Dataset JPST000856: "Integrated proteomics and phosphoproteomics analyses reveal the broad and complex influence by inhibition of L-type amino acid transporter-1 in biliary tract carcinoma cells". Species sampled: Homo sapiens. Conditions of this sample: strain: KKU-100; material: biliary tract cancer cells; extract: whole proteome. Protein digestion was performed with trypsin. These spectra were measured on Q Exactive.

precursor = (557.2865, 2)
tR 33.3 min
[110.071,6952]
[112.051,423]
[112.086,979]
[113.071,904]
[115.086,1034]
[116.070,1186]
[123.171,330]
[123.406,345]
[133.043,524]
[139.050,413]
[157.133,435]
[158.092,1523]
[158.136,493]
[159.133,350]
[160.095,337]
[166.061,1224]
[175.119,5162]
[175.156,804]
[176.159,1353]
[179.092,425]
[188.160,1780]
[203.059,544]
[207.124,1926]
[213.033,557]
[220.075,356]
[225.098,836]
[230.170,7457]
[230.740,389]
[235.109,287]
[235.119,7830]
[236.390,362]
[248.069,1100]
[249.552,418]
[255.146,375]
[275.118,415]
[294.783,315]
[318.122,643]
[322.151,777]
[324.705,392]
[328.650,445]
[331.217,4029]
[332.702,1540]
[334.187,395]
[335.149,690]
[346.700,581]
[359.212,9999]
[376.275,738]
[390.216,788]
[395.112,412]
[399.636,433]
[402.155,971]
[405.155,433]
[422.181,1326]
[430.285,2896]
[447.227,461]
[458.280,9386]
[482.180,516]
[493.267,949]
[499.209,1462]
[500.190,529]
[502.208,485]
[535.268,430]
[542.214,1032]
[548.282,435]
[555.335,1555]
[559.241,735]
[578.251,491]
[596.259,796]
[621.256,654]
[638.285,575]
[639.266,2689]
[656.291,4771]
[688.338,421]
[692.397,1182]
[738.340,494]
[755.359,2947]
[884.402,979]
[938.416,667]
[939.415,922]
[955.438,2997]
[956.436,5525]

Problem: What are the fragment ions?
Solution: y1 175.119, y2 335.149, y3 422.181, y4 559.241, y5 656.291, y5(2+) 328.650, y6 755.359, b1 359.212, b2 458.280, b3 555.335, b4 692.397, b4(2+) 346.700, b5(2+) 390.216, y1-17 158.092, y2-17 318.122, y3-17 405.155, y4-17 542.214, y5-18 638.285, y5-17 639.266, y6-17 738.340, a1 331.217, a2 430.285, precursor-18(2+) 548.282, int. PH-28 207.124, int. SC[Carbamidomethyl]-28 220.075, int. HS 225.098, int. PH 235.119, int. SC[Carbamidomethyl] 248.069, int. PHS 322.151, int. VPH 334.187, int. PHSC[Carbamidomethyl] 482.180, imm. H 110.071, imm. R-17 112.086, imm. C(cam) 133.043, cleaved tag 230.170

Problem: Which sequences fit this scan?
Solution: [TMT6plex]-EVPHSC[Carbamidomethyl]R 0.99

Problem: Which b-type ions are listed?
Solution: b1, b2, b3, b4 and b5.

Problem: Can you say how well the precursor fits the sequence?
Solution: The m/z calculates to 557.2873, so the error is -1.4 ppm.